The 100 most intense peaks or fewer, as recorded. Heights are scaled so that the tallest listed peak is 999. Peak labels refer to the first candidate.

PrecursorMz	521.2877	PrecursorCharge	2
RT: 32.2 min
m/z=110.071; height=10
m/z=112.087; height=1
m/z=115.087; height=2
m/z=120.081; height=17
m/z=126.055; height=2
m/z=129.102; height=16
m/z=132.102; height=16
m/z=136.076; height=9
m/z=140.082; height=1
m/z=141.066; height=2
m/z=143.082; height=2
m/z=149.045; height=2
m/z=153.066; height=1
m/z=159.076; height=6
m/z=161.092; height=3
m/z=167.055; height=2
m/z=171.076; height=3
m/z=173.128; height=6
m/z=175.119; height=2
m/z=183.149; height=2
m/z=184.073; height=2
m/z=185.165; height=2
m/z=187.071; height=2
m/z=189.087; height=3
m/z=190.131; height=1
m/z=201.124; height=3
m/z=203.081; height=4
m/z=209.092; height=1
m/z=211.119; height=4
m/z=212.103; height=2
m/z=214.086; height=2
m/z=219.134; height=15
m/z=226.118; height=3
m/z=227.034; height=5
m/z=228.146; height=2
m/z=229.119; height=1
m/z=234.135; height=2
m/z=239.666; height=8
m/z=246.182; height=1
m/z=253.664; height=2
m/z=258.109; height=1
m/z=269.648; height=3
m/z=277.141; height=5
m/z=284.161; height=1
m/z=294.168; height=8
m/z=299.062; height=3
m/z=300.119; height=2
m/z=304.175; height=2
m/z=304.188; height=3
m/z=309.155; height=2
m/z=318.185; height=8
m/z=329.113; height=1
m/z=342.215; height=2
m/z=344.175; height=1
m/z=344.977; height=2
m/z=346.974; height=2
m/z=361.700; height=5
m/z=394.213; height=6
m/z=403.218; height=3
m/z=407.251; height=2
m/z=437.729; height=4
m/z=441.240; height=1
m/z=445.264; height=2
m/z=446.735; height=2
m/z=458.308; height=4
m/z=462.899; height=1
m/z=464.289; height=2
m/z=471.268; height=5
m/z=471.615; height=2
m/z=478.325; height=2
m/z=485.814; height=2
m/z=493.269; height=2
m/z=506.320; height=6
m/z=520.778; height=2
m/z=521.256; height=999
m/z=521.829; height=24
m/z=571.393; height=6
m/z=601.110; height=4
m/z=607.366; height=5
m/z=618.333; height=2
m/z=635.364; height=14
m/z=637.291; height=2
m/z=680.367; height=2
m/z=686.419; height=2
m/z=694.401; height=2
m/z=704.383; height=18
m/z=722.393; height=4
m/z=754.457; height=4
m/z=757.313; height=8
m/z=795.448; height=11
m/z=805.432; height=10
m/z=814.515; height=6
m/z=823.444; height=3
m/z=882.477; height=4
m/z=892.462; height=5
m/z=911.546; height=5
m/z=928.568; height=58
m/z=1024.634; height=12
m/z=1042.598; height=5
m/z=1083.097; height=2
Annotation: 704.383 [b6-H2O], 132.102 [y1], 219.134 [y2], 635.364 [b5], 795.448 [a7], 110.071 [imm. H], 805.432 [b7-H2O], 294.168 [b2], 318.185 [b5++], 506.320 [b4], 277.141 [b2-NH3], 361.700 [b6++], 607.366 [a5], 892.462 [b8-H2O], 722.393 [b6], 403.218 [b7-H2O++], 201.124 [y2-H2O], 823.444 [b7], 253.664 [b4++], 478.325 [a4], 407.251 [b3], 694.401 [a6], 618.333 [b5-NH3], 446.735 [b8-H2O++], 112.087 [imm. R-NH3]
Plausible peptides:
  HRLVESTSL | 0.99
Chemical formula: C44H76N14O15
Monoisotopic mass: 1040.5615 Da
Precursor mass error: -0.6 ppm
Bonds covered: 7 of 8
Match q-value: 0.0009
Protein: DNA mismatch repair protein Mlh1 (MLH1, P40692)
Residues the ladder does not order: H1-R2
Further peaks fit a co-eluting peptide: ARKDIVARL, 2+, precursor 521.33. Ions: 228.146 [b2], 458.308 [y4], 471.268 [b4], 571.393 [y5], 686.419 [y6], 754.457 [b7], 814.515 [y7]

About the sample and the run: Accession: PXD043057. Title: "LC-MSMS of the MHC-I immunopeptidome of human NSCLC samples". The sample derives from Homo sapiens. Sample details: material: lung tumor tissue; clinical group: non-small cell lung carcinoma; extract: MHC class I immunoprecipitation (W6/32), eluted peptides. The peptides were analyzed without enzymatic digestion. Instrument for these spectra: orbitrap.